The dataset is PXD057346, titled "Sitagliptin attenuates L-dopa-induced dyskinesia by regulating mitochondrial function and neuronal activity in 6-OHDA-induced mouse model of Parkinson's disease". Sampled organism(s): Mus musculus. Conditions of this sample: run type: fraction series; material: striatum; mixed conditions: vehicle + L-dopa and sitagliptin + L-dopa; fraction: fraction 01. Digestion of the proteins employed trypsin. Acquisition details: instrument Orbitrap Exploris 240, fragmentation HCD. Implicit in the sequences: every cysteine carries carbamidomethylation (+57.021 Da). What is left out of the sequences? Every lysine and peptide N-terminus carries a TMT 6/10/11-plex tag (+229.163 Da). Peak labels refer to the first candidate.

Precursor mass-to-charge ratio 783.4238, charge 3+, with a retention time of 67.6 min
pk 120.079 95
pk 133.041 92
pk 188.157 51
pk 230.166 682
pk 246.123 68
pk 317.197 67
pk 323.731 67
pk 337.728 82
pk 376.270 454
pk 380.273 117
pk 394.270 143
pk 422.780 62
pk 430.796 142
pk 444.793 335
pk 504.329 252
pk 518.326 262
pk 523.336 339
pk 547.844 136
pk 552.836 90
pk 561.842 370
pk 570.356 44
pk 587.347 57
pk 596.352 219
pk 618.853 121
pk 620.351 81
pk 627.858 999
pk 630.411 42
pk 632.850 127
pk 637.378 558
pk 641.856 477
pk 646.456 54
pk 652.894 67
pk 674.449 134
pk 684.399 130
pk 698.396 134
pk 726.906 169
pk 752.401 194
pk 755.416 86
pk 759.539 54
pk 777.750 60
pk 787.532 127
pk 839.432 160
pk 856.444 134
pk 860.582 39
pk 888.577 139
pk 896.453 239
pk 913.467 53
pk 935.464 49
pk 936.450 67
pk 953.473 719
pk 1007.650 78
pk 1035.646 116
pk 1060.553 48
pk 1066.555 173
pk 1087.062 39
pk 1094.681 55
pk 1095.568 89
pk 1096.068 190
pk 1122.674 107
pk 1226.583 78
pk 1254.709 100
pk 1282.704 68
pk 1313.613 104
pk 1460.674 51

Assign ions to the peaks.
120.079 (immonium F), 133.041 (immonium C(cam)), 230.166 (cleaved tag), 317.197 (b1), 337.728 (b2++), 376.270 (y1), 394.270 (b3++), 444.793 (b4++), 518.326 (b5++), 523.336 (y2), 552.836 (b6-H2O++), 561.842 (b6++), 620.351 (y3-NH3), 632.850 (b7-H2O++), 637.378 (y3), 641.856 (b7++), 646.456 (a2), 674.449 (b2), 698.396 (b8++), 726.906 (b9++), 752.401 (y4), 755.416 (b10++), 759.539 (a3), 777.750 (p-NH3+++), 787.532 (b3), 839.432 (y5), 856.444 (b12++), 860.582 (a4), 888.577 (b4), 896.453 (y6), 913.467 (b13++), 935.464 (y7-H2O), 936.450 (y7-NH3), 953.473 (y7), 1007.650 (a5), 1035.646 (b5), 1066.555 (y8), 1094.681 (a6), 1122.674 (b6), 1226.583 (y9), 1254.709 (a7), 1282.704 (b7), 1313.613 (y10), 1460.674 (y11)

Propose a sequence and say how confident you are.
SKLTFSCLGGSDNFK [99%]

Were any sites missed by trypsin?
The number of missed sites is 1: after K2.

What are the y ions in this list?
y1, y2, y3, y4, y5, y6, y7, y8, y9, y10 and y11.